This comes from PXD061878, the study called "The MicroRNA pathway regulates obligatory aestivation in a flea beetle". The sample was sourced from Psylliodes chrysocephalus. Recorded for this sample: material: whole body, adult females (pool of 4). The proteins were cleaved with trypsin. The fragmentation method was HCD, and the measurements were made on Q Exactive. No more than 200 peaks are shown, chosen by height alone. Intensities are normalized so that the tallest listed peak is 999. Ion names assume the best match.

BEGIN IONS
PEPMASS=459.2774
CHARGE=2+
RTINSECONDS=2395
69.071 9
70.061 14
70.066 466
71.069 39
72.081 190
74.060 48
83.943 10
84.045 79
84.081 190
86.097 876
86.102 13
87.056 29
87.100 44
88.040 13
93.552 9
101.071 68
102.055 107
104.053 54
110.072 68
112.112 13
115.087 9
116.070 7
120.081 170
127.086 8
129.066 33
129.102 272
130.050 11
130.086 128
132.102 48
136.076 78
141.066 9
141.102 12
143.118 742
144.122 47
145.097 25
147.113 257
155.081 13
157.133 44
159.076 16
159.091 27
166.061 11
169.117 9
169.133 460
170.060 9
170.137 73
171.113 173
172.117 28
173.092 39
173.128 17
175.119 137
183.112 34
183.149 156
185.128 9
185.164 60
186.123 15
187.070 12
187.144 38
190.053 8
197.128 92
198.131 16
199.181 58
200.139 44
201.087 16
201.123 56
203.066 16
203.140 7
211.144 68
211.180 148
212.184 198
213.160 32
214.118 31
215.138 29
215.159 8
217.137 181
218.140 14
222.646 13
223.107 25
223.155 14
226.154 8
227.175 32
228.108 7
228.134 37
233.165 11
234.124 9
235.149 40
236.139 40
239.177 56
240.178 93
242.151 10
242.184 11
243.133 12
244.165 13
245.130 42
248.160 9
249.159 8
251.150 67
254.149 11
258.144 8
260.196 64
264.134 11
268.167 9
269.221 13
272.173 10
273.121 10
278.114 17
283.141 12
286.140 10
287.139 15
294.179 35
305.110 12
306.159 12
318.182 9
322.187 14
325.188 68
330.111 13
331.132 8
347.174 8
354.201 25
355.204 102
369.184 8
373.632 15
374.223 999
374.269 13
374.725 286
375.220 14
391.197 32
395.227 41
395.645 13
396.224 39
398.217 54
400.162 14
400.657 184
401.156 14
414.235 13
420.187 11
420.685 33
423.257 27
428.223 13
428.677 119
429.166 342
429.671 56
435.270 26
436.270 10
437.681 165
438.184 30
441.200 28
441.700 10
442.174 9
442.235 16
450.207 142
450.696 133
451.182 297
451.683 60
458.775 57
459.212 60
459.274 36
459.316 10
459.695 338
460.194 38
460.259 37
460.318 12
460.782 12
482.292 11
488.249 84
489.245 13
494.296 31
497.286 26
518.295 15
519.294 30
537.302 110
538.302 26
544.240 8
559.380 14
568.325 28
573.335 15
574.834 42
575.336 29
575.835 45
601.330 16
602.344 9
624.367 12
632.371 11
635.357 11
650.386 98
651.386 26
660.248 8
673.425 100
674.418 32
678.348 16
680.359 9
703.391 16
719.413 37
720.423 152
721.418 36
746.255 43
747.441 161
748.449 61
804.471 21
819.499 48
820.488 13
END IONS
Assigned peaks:
m/z 147.113: y1 +K
m/z 260.196: y2 +L
m/z 423.257: y3 +Y
m/z 537.302: y4 +N
m/z 650.386: y5 +L
m/z 747.441: y6 +P
m/z 374.223: y6^2
m/z 171.113: b2 +GL
m/z 268.167: b3 +P
m/z 129.102: y1-H2O
m/z 130.086: y1-NH3
m/z 242.184: y2-H2O
m/z 519.294: y4-H2O
m/z 143.118: a2
m/z 459.274: precursor^2
m/z 325.188: int. PLN
m/z 391.197: int. LNY
m/z 488.249: int. PLNY
m/z 601.330: int. PLNYL
m/z 70.066: P immonium
m/z 84.081: K-NH3 immonium
m/z 86.097: L/I immonium
m/z 87.056: N immonium
m/z 136.076: Y immonium
m/z 71.069: P immonium 13C
m/z 87.100: L/I immonium 13C
m/z 144.122: a2 13C
m/z 172.117: b2 13C
m/z 374.725: y6^2 13C
m/z 538.302: y4 13C
m/z 651.386: y5 13C
m/z 748.449: y6 13C
Call: GLPLNYLK
Match confidence: almost certain
Molecular formula: C44H72N10O11
From protein: Bifunctional lysine-specific demethylase and histidyl-hydroxylase (PSYICH_LOCUS2054, A0A9P0CLE0)
Taxon: Psylliodes chrysocephalus
Observed mass: 916.540 Da